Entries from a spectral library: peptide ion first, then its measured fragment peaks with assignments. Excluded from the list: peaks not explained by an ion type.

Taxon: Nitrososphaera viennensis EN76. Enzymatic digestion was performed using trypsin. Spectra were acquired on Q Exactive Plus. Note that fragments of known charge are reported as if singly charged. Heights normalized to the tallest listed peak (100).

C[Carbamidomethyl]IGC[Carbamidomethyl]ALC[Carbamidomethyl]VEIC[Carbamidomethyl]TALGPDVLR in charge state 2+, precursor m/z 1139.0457
mz[175.119] = 9 = y1
mz[218.059] = 2 = int. GC[Carbamidomethyl]
mz[232.075] = 3 = int. C[Carbamidomethyl]A
mz[246.127] = 39 = a2
mz[274.122] = 19 = b2
mz[288.202] = 6 = y2
mz[289.096] = 12 = int. GC[Carbamidomethyl]A
mz[331.143] = 17 = b3
mz[345.159] = 7 = int. C[Carbamidomethyl]AL
mz[387.271] = 20 = y3
mz[402.181] = 11 = int. IGC[Carbamidomethyl]A
mz[463.178] = 5 = a4
mz[491.173] = 8 = b4
mz[534.216] = 7 = a5
mz[562.211] = 18 = b5
mz[599.350] = 15 = y5
mz[647.302] = 9 = a6
mz[656.373] = 53 = y6
mz[675.296] = 11 = b6
mz[769.457] = 20 = y7
mz[807.328] = 2 = a7
mz[835.328] = 5 = b7
mz[840.493] = 15 = y8
mz[934.394] = 3 = b8
mz[941.538] = 15 = y9
mz[1063.441] = 4 = b9
mz[1101.573] = 45 = y10
mz[1214.658] = 37 = y11
mz[1325.681] = 4 = y12-H2O
mz[1343.700] = 66 = y12
mz[1442.769] = 49 = y13
mz[1585.780] = 5 = y14-NH3
mz[1602.798] = 100 = y14
mz[1715.886] = 44 = y15
mz[1786.914] = 25 = y16
mz[2003.981] = 23 = y18
ID confidence: 99%

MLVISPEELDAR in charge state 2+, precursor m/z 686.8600
mz[104.053] = 9 = imm M
mz[173.129] = 3 = int. IS-CO
mz[175.119] = 5 = y1
mz[185.164] = 11 = int. LV-CO
mz[201.123] = 7 = int. IS
mz[213.160] = 12 = int. LV
mz[217.137] = 74 = a2
mz[245.132] = 100 = b2
mz[246.156] = 33 = y2
mz[300.192] = 9 = int. VIS
mz[344.200] = 46 = b3
mz[361.184] = 1 = y3
mz[415.208] = 3 = y7²⁺
mz[458.722] = 1 = y8²⁺
mz[474.266] = 3 = y4
mz[603.311] = 3 = y5
mz[829.404] = 62 = y7
mz[916.436] = 84 = y8
mz[1029.521] = 62 = y9
mz[1128.592] = 27 = y10
ID confidence: 99%

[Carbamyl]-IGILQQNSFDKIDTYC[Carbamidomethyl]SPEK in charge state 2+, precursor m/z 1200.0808
mz[214.118] = 16 = b2
mz[227.102] = 4 = int. PE
mz[242.150] = 5 = int. LQ
mz[276.154] = 4 = y2
mz[284.195] = 4 = int. GIL
mz[299.208] = 29 = a3
mz[327.203] = 63 = b3
mz[370.205] = 4 = int. LQQ
mz[373.207] = 54 = y3
mz[440.288] = 12 = b4
mz[460.240] = 26 = y4
mz[620.271] = 26 = y5
mz[884.382] = 28 = y7
mz[999.406] = 11 = y8
mz[1112.487] = 9 = y9
mz[1191.580] = 5 = p-NH3²⁺
mz[1240.595] = 16 = y10
mz[1502.683] = 6 = y12
mz[1589.698] = 8 = y13
mz[1703.776] = 28 = y14
mz[1814.783] = 5 = y15-NH3
mz[2243.046] = 22 = y19
mz[2399.159] = 100 = p
ID confidence: 90%

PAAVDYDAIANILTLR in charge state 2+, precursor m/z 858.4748
mz[141.102] = 28 = a2
mz[169.097] = 71 = b2
mz[175.119] = 9 = y1
mz[240.134] = 100 = b3
mz[311.208] = 39 = a4
mz[339.203] = 22 = b4
mz[454.230] = 25 = b5
mz[615.420] = 5 = y5
mz[800.499] = 35 = y7
mz[913.580] = 21 = y8
mz[984.614] = 41 = y9
mz[1099.646] = 47 = y10
mz[1262.718] = 43 = y11
mz[1377.742] = 75 = y12
mz[1476.802] = 22 = y13
mz[1547.832] = 25 = y14
ID confidence: 90%

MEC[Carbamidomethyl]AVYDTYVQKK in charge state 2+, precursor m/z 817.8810
mz[129.102] = 13 = y1-H2O
mz[133.043] = 14 = imm C(cam)
mz[232.075] = 26 = int. C[Carbamidomethyl]A
mz[233.096] = 16 = a2
mz[261.091] = 22 = b2
mz[331.142] = 19 = int. C[Carbamidomethyl]AV
mz[403.268] = 11 = y3
mz[421.125] = 9 = b3
mz[492.161] = 15 = b4
mz[687.839] = 13 = y11²⁺
mz[766.446] = 13 = y6
mz[1044.537] = 100 = y8
mz[1143.604] = 18 = y9
ID confidence: 99%